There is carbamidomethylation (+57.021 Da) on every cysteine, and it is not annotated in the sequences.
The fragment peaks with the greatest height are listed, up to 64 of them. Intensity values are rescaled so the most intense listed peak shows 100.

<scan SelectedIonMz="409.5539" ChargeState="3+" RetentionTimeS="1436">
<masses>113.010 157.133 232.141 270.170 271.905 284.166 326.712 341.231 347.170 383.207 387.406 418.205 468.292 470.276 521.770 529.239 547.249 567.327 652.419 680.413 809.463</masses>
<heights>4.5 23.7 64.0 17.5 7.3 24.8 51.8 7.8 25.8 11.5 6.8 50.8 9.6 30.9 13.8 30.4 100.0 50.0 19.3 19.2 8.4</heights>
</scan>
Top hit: AIREPIEAN[+0.9840]GR [99%]
Mods: deamidation on N9; Molecular formula: C51H87N17O18; Intensity explained: 83%; Backbone bonds with an ion: 8 of 10; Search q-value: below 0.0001; Source protein: Orc1-like AAA ATPase domain-containing protein (FEAC_20330, A0A0D8FSQ2); Precursor neutral mass: 1225.640 Da; Residues the ladder does not order: A1-I2, G10-R11
Assigned peaks:
| m/z | ion |
|---|---|
| 232.141 | y2 +GR |
| 347.170 | y3 +N[+0.9840] |
| 418.205 | y4 +A |
| 547.249 | y5 +E |
| 521.770 | y9^2+ |
| 341.231 | b3 +AIR |
| 470.276 | b4 +E |
| 567.327 | b5 +P |
| 284.166 | b5^2+ |
| 680.413 | b6 +I |
| 809.463 | b7 +E |
| 529.239 | y5-H2O |
| 157.133 | a2 |
| 652.419 | a6 |
| 383.207 | int(REP) |

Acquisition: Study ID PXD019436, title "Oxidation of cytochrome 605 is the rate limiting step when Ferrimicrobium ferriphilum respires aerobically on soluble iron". Sampled organism(s): Ferrimicrobium acidiphilum DSM 19497. Digestion: trypsin. The measurements used Orbitrap Fusion as the mass spectrometer and HCD for fragmentation.